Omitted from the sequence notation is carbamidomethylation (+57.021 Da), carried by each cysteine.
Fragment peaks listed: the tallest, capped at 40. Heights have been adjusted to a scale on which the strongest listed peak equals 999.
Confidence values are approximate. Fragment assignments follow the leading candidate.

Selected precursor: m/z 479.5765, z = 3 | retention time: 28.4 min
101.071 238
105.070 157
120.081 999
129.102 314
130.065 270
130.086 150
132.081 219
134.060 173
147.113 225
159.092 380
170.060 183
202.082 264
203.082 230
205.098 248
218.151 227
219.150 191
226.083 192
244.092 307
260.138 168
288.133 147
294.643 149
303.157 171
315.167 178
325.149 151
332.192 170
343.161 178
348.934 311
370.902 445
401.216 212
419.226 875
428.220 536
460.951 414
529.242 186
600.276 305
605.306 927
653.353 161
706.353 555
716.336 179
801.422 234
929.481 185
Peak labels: 101.071: a1, 120.081: F immonium, 129.102: y1-H2O, 130.086: y1-NH3, 147.113: y1, 159.092: W immonium, 202.082: internal-SN, 205.098: internal-FG, 218.151: y2, 226.083: b2-H2O, 244.092: b2, 260.138: internal-TW-CO, 288.133: internal-TW, 294.643: y5-NH3²⁺, 303.157: y5²⁺, 315.167: a3, 325.149: b3-H2O, 332.192: y3, 343.161: b3, 401.216: y4-H2O, 419.226: y4, 529.242: b5-H2O, 600.276: b6-H2O, 605.306: y5, 706.353: y6, 801.422: y7-H2O, 929.481: y9-H2O
Leading candidate: QDVFGALTWSNAK
Chance of being right: 0.99
Intensity explained: 71%
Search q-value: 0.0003
Neutral mass: 1435.708 Da

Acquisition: The study sought Arabidopsis apoplastic proteases that cleave bacterial flagellin at the C-terminus of the flg22 epitope. Proteins secreted into submerged culture medium were separated by native two-dimensional electrophoresis, active gel pieces were found with a fluorescence-quenching substrate and identified by in-gel digestion proteomics. Flagellin digests made with medium from wild-type and subtilase mutant plants were compared, and the leaf apoplast proteome was compared with the submerged culture medium proteome. Sample conditions: organism: Arabidopsis thaliana; strain: Columbia; material: native 2D gel piece of submerged culture medium; genotype: wild type; medium: B5 liquid medium with 1% sucrose; extract: in-gel Lys-C/trypsin digest. The enzyme used for digestion was trypsin. How were the spectra acquired? On Q Exactive, using HCD.